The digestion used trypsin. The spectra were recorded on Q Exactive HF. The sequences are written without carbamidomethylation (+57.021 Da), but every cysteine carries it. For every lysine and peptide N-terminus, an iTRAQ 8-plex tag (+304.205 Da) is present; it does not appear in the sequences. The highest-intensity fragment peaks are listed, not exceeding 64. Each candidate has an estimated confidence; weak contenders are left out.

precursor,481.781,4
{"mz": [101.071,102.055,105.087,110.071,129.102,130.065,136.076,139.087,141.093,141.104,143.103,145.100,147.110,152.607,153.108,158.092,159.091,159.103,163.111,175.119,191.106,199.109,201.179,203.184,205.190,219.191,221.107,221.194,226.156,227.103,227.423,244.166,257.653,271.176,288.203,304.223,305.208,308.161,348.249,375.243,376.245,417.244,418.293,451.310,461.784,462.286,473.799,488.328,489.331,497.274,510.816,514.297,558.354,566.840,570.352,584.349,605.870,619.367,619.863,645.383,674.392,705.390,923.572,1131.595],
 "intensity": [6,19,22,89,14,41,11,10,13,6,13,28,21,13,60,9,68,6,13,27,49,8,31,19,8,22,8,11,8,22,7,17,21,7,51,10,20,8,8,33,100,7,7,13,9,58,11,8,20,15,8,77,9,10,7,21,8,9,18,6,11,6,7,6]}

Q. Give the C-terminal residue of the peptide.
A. It is arginine (R).

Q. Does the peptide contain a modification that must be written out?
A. Negative.

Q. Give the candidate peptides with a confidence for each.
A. ALSSEWKPEIR - very high

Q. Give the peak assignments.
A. immonium E (102.055), y1-NH3 (158.092), immonium W (159.091), y1 (175.119), y4^2 (257.653), y2-NH3 (271.176), y2 (288.203), a1 (348.249), b1 (376.245), y3 (417.244), y5^2 (473.799), b2 (489.331), y4-NH3 (497.274), y4 (514.297), b3-H2O (558.354), y6^2 (566.840), b4-H2O (645.383)